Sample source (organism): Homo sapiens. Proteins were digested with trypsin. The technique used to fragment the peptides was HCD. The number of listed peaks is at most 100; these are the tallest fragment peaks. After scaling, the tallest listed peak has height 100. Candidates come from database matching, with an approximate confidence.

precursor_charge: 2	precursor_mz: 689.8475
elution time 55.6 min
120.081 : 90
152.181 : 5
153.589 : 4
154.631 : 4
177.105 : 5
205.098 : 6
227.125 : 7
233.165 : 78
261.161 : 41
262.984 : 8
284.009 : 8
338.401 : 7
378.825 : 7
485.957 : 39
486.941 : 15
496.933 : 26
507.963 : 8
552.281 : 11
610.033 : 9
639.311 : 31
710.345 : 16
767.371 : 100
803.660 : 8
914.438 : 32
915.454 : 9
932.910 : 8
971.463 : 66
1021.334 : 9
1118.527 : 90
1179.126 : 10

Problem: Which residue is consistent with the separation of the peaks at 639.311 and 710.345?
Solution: Gap: 71.034 | Match: alanine (A) | Residue mass: 71.037

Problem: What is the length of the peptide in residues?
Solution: The peptide is 12 residues long.

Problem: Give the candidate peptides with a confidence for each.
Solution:
- FLFGFGASTEFR: firm

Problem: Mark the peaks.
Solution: 120.081 [Imm-F]; 205.098 [FG internal]; 233.165 [a2]; 261.161 [b2]; 552.281 [y4]; 639.311 [y5]; 710.345 [y6]; 767.371 [y7]; 914.438 [y8]; 971.463 [y9]; 1118.527 [y10]

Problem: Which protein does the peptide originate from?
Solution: Ankyrin repeat domain-containing protein 29 (ANKRD29, Q8N6D5), residues 97 to 108.

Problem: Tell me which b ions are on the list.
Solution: b2.

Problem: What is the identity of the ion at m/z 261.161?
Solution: m/z 261.161 is assigned as b2, that is, the first 2 residues (FL), charge 1+.